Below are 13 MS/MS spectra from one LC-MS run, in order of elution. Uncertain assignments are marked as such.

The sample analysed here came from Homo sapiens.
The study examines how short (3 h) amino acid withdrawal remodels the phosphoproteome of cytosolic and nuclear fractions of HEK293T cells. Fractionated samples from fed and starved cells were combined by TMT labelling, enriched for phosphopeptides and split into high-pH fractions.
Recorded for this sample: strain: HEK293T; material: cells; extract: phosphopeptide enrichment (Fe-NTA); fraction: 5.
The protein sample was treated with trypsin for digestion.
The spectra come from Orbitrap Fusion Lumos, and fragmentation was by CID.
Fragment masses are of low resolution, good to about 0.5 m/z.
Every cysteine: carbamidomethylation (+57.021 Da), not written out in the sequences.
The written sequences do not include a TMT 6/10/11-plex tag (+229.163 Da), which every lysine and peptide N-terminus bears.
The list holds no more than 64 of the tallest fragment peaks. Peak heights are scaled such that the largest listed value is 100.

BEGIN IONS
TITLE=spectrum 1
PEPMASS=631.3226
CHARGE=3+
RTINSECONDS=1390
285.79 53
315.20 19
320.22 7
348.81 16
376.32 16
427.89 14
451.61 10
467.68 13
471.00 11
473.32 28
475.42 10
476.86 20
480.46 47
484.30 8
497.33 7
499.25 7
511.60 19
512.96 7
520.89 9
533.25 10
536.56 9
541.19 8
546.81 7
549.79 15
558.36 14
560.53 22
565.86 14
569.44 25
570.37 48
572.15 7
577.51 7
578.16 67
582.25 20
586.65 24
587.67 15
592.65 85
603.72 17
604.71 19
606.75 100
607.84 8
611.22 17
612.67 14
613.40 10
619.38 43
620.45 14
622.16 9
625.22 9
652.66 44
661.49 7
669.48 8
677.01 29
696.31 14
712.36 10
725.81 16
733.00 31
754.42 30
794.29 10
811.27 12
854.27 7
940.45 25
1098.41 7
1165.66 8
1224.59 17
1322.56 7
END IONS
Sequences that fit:
1. SPGSPVGEGTGS[Phospho]PPK (near certain)
Chemical formula: C73[13C]8H133N18[15N]2O29P | Matched intensity: 44% | Protein: Alpha-adducin (ADD1, P35611) | Residues: 355-369
Annotated peaks:
- 376.32: y1
- 473.32: y2
- 570.37: y3
- 285.79: y3++
- 794.29: y5
- 476.86: y7++
- 619.38: y10++
- 558.36: b4
- 754.42: b6
- 811.27: b7
- 940.45: b8
- 471.00: b8++
- 499.25: b9++
- 1098.41: b10
- 549.79: b10++
- 578.16: b11++
- 1322.56: b12
- 320.22: y4-H3PO4++
- 696.31: y5-H3PO4
- 348.81: y5-H3PO4++
- 427.89: y7-H3PO4++
- 520.89: y9-H3PO4++
- 1224.59: b12-H3PO4
- 612.67: b12-H3PO4++
- 652.66: b12-H2O++
- 661.49: b13-H3PO4++

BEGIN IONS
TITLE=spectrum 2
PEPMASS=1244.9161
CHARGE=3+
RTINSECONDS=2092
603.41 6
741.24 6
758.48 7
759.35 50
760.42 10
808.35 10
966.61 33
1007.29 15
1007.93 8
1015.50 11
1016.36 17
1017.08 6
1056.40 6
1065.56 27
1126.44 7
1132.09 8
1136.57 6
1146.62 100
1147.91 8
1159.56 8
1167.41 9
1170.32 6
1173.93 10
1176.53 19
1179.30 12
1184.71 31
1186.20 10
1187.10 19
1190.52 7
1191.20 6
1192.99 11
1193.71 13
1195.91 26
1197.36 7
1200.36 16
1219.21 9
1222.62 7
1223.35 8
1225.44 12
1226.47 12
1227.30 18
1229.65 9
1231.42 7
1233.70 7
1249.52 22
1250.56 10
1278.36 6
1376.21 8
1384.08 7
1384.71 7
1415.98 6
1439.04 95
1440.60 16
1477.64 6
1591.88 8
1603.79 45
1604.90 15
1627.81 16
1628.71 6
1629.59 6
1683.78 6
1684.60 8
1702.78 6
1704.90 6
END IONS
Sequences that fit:
1. AGSSASSPPSASSS[Phospho]PHPSAAVPAADPADSASGSSNK (toss-up)
2. AGSSASS[Phospho]PPSASSSPHPSAAVPAADPADSASGSSNK (long shot)
3. AGSSASSPPSAS[Phospho]SSPHPSAAVPAADPADSASGSSNK (long shot)
4. AGSSASSPPS[Phospho]ASSSPHPSAAVPAADPADSASGSSNK (long shot)
The site of the modification is ambiguous.
Annotated peaks under the best match:
- 808.35: y6
- 1249.52: y11
- 1603.79: y15
- 1702.78: y16
- 1132.09: y22++
- 603.41: b5
- 1704.90: b16
- 1184.71: b24++
- 1384.08: b28++
- 759.35: b7-H2O
- 1193.71: b25-H3PO4++
- 1233.70: b25-H2O++
- 966.61: y8 or y19++
- 1015.50: y20++ or y30+++
- 1016.36: b20++ or b21-H3PO4++
- 760.42: b7-H2O isotope
- 1250.56: y11 isotope
- 1604.90: y15 isotope

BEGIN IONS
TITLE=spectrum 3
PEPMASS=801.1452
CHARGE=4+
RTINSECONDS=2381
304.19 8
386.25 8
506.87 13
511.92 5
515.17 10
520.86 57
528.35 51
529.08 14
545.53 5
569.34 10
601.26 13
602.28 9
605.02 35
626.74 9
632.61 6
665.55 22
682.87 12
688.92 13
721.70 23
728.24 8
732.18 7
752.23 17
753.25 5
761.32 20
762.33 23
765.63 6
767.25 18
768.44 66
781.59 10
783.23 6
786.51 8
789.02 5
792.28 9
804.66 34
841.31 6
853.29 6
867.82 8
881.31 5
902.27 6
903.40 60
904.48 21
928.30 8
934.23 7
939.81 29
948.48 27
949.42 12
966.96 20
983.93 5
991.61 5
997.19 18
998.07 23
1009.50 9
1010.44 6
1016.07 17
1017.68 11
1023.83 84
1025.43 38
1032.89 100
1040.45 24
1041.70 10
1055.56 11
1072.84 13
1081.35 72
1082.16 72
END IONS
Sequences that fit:
1. GVESSDVHPAPTVQQMSS[Phospho]PKPAEER (likely)
2. GVESSDVHPAPTVQQMS[Phospho]SPKPAEER (long shot)
The site of the modification is ambiguous.
Protein: RNA-binding protein 20 (RBM20, Q5T481) | Residues: 1031-1055
Annotated peaks under the best match:
- 304.19: y2
- 601.26: y5
- 1055.56: y7
- 528.35: y7++
- 665.55: y15+++
- 1032.89: y16++
- 1081.35: y17++
- 767.25: y18+++
- 386.25: b2
- 515.17: b3
- 903.40: b7
- 1040.45: b8
- 520.86: b8++
- 569.34: b9++
- 605.02: b10++
- 881.31: b15++
- 983.93: y16-H3PO4++
- 1025.43: b18-H3PO4++
- 934.23: b23-H3PO4+++
- 904.48: b7 isotope

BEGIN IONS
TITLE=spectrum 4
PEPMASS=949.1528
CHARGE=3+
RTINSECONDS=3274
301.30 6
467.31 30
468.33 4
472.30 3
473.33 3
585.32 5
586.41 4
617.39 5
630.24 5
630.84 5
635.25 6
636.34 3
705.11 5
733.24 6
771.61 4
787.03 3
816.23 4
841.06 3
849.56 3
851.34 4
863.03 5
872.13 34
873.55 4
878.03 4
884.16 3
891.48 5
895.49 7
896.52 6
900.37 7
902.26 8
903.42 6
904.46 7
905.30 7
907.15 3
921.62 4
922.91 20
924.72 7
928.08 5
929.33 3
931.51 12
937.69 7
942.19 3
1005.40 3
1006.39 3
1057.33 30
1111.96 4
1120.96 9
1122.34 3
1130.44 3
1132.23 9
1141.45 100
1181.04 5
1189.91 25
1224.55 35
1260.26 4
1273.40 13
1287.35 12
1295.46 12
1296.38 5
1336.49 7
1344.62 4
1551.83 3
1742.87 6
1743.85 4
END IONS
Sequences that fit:
1. APS[Phospho]PAPSSVPLGSEKPSNVSQDR (very likely)
Chemical formula: C113[13C]8H200N31[15N]2O43P | Matched intensity: 59% | Protein: Ankyrin repeat domain-containing protein 17 (ANKRD17, O75179) | Residues: 2399-2421
Annotated peaks:
- 902.26: y8
- 1742.87: y14
- 872.13: y14++
- 921.62: y15++
- 1057.33: y18++
- 1141.45: y20++
- 1224.55: y21++
- 1273.40: y22++
- 301.30: b1
- 733.24: b5
- 1132.23: y20-H2O++
- 467.31: b3-H3PO4
- 635.25: b5-H3PO4
- 1005.40: b9-H3PO4
- 1295.46: b11-H2O
- 1122.34: b19-H3PO4++
- 1287.35: b22-H3PO4++
- 468.33: b3-H3PO4 isotope
- 636.34: b5-H3PO4 isotope
- 903.42: y8 isotope
- 1296.38: b11-H2O isotope
- 1743.85: y14 isotope

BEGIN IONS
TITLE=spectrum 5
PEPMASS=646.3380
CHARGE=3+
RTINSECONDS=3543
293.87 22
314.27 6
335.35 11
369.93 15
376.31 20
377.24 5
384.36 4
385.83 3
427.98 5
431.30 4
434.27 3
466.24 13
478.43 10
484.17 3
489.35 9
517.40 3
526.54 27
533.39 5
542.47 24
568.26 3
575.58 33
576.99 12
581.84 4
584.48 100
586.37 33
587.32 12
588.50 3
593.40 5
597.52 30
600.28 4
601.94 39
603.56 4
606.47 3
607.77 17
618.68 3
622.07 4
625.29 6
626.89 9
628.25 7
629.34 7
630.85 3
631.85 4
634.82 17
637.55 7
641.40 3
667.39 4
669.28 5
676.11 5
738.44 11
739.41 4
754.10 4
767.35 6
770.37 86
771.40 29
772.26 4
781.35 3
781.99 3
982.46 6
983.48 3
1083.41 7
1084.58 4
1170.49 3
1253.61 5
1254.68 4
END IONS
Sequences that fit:
1. NSPLEPDTST[Phospho]PLK (near certain)
Chemical formula: C76[13C]8H140N17[15N]2O30P | Matched intensity: 54% | Protein: Histone acetyltransferase KAT6A (KAT6A, Q92794) | Residues: 1135-1147
Annotated peaks:
- 376.31: y1
- 489.35: y2
- 586.37: y3
- 293.87: y3++
- 767.35: y4
- 478.43: y6++
- 584.48: y8++
- 431.30: b2
- 641.40: b4
- 770.37: b5
- 434.27: b6++
- 982.46: b7
- 542.47: b8++
- 1170.49: b9
- 781.35: b12++
- 335.35: y4-H3PO4++
- 576.99: b9-H2O++
- 1253.61: b10-H3PO4
- 377.24: y1 isotope
- 587.32: y3 isotope
- 771.40: b5 isotope
- 983.48: b7 isotope
- 1254.68: b10-H3PO4 isotope

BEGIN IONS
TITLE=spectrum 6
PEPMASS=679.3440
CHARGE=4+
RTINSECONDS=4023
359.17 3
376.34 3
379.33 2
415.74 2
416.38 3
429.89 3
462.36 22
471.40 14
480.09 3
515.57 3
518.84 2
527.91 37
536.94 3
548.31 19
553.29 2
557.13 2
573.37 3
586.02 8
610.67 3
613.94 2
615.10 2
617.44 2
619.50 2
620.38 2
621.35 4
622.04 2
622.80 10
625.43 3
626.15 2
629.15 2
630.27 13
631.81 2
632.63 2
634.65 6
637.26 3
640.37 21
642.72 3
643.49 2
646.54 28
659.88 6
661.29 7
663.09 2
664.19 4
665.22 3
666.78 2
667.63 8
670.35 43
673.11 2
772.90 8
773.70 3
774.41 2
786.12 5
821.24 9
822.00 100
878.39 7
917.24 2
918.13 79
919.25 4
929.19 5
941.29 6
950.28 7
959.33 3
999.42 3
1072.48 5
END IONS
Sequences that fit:
1. DGLNQTTIPVS[Phospho]PPS[Phospho]TTKPSR (long shot)
2. DGLNQTTIPVS[Phospho]PPST[Phospho]TKPSR (long shot)
3. DGLNQTTIPVS[Phospho]PPSTT[Phospho]KPSR (long shot)
4. DGLNQTTIPVS[Phospho]PPSTTKPS[Phospho]R (long shot)
The site of the modification is ambiguous.
Protein: La-related protein 4 (LARP4, Q71RC2) | Residues: 573-592
Annotated peaks under the best match:
- 359.17: y3
- 640.37: y9++
- 822.00: y12++
- 548.31: y12+++
- 878.39: y13++
- 929.19: y14++
- 1072.48: b8

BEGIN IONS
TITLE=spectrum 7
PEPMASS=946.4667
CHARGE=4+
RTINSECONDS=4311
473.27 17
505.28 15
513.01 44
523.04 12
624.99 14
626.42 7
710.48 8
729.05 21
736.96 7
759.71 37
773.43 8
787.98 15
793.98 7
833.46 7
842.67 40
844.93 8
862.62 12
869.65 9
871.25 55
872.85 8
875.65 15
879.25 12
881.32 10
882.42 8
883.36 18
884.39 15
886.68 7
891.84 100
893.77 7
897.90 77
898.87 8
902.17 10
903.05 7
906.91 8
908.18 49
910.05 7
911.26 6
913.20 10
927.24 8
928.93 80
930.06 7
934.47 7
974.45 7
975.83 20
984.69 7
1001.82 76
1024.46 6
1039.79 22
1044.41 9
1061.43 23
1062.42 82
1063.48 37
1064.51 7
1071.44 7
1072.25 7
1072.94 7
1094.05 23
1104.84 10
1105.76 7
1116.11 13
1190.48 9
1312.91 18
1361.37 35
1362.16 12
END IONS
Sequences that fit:
1. AESSSGGGTVPSSAGILEQGPS[Phospho]PGDGS[Phospho]PPKPK (very likely)
Chemical formula: C147[13C]12H261N38[15N]3O60P2 | Matched intensity: 38% | Protein: Rho GTPase-activating protein 17 (ARHGAP17, Q68EM7) | Residues: 549-580
Annotated peaks:
- 473.27: y2
- 513.01: y5++
- 624.99: y7++
- 759.71: y10++
- 1190.48: y18++
- 1312.91: y21++
- 875.65: y21+++
- 1361.37: y22++
- 862.62: b8
- 1062.42: b10
- 787.98: b16++
- 1001.82: b20++
- 710.48: y10-H3PO4++
- 871.25: y13-H3PO4++
- 1044.41: b10-H2O
- 1063.48: b10 isotope

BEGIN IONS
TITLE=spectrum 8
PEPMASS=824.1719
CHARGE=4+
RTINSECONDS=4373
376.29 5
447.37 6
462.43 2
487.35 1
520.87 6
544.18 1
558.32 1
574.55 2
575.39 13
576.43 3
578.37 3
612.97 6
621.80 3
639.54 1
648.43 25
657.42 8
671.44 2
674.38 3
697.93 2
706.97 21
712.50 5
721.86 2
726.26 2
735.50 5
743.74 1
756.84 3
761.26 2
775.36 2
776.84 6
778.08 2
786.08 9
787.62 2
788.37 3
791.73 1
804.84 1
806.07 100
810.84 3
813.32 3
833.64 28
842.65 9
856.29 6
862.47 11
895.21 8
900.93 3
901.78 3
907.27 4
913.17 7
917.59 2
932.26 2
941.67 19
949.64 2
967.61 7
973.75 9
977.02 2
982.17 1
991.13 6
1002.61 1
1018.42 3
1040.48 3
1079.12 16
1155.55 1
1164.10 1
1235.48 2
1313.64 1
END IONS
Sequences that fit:
1. QEGPATQVDSAVGTLPATS[Phospho]PQSTSVQAK (very likely)
Chemical formula: C131[13C]8H232N35[15N]2O52P | Matched intensity: 59% | Protein: Isoform 6 of Treacle protein (TCOF1, Q13428-6) | Residues: 1055-1082
Annotated peaks:
- 376.29: y1
- 447.37: y2
- 575.39: y3
- 674.38: y4
- 949.64: y7
- 806.07: y13++
- 913.17: y15++
- 991.13: y17++
- 712.50: b5
- 1040.48: b8
- 706.97: b12++
- 786.08: b14++
- 842.65: b15++
- 833.64: b15-H2O++
- 862.47: y6 or y14++
- 941.67: y16++ or b7
- 576.43: y3 isotope

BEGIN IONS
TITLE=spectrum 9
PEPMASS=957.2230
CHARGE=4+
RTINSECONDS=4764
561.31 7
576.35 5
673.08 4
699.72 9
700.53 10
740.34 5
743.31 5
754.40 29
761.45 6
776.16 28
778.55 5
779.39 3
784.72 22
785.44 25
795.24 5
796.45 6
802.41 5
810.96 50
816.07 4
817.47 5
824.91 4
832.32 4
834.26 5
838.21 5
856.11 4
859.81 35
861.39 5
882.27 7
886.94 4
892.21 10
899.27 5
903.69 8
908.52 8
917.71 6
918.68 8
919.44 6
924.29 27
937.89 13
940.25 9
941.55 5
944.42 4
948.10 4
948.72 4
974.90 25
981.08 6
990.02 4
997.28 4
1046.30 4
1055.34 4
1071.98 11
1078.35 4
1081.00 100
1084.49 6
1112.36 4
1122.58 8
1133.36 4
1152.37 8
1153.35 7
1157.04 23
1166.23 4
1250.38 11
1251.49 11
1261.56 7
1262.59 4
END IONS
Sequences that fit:
1. SEDSIAGSGVEHST[Phospho]PDTEPGKEESWVSIK (likely)
2. SEDSIAGSGVEHS[Phospho]TPDTEPGKEESWVSIK (long shot)
The site of the modification is ambiguous.
Protein: A-kinase anchor protein 12 (AKAP12, Q02952) | Residues: 780-808
Annotated peaks under the best match:
- 576.35: y3
- 810.96: y10++
- 859.81: y11++
- 924.29: y12++
- 1081.00: y15++
- 561.31: b3
- 761.45: b5
- 832.32: b6
- 699.72: b12++
- 940.25: b16++
- 784.72: b14-H3PO4++
- 941.55: b17-H3PO4++

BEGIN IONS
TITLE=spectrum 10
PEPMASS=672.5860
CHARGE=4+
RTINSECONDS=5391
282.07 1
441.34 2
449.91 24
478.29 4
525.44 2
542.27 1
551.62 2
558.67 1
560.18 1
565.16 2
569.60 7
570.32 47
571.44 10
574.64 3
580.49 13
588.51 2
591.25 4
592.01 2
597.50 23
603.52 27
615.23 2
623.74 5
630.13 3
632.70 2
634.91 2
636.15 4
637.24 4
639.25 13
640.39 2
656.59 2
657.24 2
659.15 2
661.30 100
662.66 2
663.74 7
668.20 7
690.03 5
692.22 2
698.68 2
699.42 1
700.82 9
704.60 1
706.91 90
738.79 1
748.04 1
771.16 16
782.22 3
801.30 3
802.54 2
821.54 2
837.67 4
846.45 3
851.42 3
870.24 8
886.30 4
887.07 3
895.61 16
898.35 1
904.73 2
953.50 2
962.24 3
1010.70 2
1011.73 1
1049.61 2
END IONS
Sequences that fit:
1. GPGEPDS[Phospho]PTPLHPPTPPILSTDR (very likely)
Chemical formula: C113[13C]4H185N29[15N]O40P | Matched intensity: 61% | Protein: Histone-lysine N-methyltransferase 2A (KMT2A, Q03164) | Residues: 1831-1853
Annotated peaks:
- 478.29: y4
- 591.25: y5
- 449.91: y8++
- 597.50: y11++
- 771.16: y14++
- 821.54: y15++
- 870.24: y16++
- 580.49: y16+++
- 636.15: y17+++
- 706.91: y19+++
- 570.32: b4
- 782.22: b6
- 895.61: b15++
- 603.52: y17-H3PO4+++
- 962.24: y18-H3PO4++
- 700.82: y19-H2O+++
- 851.42: b7-H3PO4
- 846.45: b15-H3PO4++
- 639.25: a5
- 571.44: b4 isotope

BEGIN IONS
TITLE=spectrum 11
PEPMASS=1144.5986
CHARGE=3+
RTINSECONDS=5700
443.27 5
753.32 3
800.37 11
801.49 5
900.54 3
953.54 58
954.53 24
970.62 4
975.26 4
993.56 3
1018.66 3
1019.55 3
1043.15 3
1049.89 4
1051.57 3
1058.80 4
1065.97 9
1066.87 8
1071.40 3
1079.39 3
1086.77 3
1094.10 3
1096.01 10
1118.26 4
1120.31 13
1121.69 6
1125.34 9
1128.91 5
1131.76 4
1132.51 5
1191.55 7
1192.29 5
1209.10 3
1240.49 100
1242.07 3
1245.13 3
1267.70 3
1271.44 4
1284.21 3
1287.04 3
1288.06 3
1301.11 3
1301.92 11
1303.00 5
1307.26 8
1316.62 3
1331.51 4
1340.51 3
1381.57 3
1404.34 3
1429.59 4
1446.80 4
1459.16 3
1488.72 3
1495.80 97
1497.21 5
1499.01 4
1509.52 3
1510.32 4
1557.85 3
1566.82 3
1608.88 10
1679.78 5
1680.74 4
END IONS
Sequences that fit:
1. ALPLEAEPPPGPPS[Phospho]PSVTTEGQAVKPEPT (toss-up)
2. ALPLEAEPPPGPPSPSVT[Phospho]TEGQAVKPEPT (long shot)
3. ALPLEAEPPPGPPSPSVTT[Phospho]EGQAVKPEPT (long shot)
4. ALPLEAEPPPGPPSPS[Phospho]VTTEGQAVKPEPT (long shot)
The site of the modification is ambiguous.
Protein: Zinc finger protein 276 (ZNF276, Q8N554) | Residues: 586-614
Annotated peaks under the best match:
- 443.27: y4
- 800.37: y5
- 970.62: y7
- 1240.49: y22++
- 753.32: b5
- 953.54: b7
- 1301.92: b11
- 1495.80: b13
- 1316.62: b24++
- 1094.10: y20-H3PO4++
- 975.26: b18-H3PO4++
- 1065.97: y18++ or b19-H2O++
- 801.49: y5 isotope
- 954.53: b7 isotope
- 1303.00: b11 isotope

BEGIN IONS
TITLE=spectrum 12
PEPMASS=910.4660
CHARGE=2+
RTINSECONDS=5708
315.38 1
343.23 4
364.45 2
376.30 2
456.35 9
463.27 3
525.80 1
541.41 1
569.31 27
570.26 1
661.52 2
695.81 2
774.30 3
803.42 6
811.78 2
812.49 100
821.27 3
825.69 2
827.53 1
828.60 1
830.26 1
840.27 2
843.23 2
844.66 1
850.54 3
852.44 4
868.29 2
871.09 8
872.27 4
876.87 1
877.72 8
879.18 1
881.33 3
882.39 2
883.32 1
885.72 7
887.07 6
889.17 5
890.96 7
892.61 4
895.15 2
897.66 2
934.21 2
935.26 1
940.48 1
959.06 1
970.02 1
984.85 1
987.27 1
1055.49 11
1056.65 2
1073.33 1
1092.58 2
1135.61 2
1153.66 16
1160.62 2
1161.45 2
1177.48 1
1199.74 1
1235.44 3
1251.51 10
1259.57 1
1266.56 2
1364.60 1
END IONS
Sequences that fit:
1. ILIPS[Phospho]DIES[Phospho]SK (very likely)
Chemical formula: C69[13C]8H134N14[15N]2O29P2 | Matched intensity: 27% | Protein: NK-tumor recognition protein (NKTR, P30414) | Residues: 459-469
Annotated peaks:
- 376.30: y1
- 463.27: y2
- 1251.51: y8
- 343.23: b1
- 456.35: b2
- 569.31: b3
- 661.52: y4-H3PO4
- 774.30: y5-H3PO4
- 1153.66: y8-H3PO4
- 1266.56: y9-H3PO4
- 850.54: b6-H3PO4
- 1092.58: b8-H3PO4
- 1259.57: b9-H3PO4
- 570.26: b3 isotope

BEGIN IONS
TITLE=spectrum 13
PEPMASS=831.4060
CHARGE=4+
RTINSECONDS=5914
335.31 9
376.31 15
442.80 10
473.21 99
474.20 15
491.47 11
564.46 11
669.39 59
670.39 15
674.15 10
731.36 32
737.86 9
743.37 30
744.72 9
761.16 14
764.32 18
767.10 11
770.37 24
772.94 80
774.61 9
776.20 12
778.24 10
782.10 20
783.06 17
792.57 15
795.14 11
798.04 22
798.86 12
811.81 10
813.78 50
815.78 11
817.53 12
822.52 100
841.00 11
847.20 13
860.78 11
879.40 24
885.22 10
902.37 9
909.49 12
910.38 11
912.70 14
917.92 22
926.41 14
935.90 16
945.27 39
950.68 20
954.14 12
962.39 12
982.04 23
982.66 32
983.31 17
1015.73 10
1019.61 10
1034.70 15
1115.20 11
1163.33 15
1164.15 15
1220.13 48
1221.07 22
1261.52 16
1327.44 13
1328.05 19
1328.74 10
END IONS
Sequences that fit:
1. GSVPLSSS[Phospho]PPATHFPDET[Phospho]EITNPVPK (toss-up)
2. GSVPLSS[Phospho]SPPATHFPDET[Phospho]EITNPVPK (long shot)
3. GSVPLSS[Phospho]S[Phospho]PPATHFPDETEITNPVPK (long shot)
4. GSVPLSSS[Phospho]PPAT[Phospho]HFPDETEITNPVPK (long shot)
The site of the modification is ambiguous.
Annotated peaks under the best match:
- 376.31: y1
- 669.39: y4
- 335.31: y4++
- 442.80: y6++
- 770.37: b6
- 764.32: b13++
- 1163.33: b19++
- 1220.13: b20++
- 926.41: b8-H3PO4
- 473.21: y2 or b3
- 1261.52: a11 or b21-H2O++
- 1327.44: b22++ or b23-H3PO4++
- 670.39: y4 isotope